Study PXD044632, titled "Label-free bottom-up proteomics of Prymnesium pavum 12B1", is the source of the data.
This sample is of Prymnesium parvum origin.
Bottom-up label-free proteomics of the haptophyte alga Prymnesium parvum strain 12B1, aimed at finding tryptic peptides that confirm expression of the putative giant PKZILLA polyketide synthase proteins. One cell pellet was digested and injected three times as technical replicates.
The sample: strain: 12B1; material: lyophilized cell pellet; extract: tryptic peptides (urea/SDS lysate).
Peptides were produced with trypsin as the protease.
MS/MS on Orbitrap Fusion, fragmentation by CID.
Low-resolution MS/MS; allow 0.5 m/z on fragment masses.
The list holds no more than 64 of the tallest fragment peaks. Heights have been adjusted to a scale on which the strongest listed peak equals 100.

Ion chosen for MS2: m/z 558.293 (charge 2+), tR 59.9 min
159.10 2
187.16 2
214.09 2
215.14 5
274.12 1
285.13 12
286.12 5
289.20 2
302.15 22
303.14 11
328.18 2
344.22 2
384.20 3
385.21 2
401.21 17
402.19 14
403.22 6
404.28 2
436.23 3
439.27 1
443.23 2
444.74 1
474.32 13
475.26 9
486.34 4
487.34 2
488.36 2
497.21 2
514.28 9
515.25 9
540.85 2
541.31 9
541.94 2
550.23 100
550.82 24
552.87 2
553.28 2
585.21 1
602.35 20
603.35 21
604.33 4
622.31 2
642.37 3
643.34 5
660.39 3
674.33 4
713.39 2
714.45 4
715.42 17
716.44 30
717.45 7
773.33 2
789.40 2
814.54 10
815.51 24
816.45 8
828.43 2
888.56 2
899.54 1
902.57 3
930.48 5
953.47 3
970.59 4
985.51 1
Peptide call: WDVIQANAAK
Chance of being right: 99%
Mods: none
Chemical formula: C50H78N14O15
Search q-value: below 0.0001
Source protein: 2-dehydro-3-deoxy-phosphogluconate aldolase (AB1Y20_006715, A0AB34IZ31)
Taxon: Prymnesium parvum
Measured neutral mass: 1114.571 Da
Residues the ladder does not order: W1-D2, A8-K10
Assignments: b(2)-NH3 (285.13); y(3) (289.20); b(2) (302.15); b(3)-NH3 (384.20); b(3) (401.21); y(4) (403.22); y(4) iso1 (404.28); y(5) (474.32); a(4) (486.34); b(4) (514.28); precursor-NH3^2 (550.23); y(6) (602.35); b(5) (642.37); b(6) (713.39); y(7) (715.42); y(8) (814.54)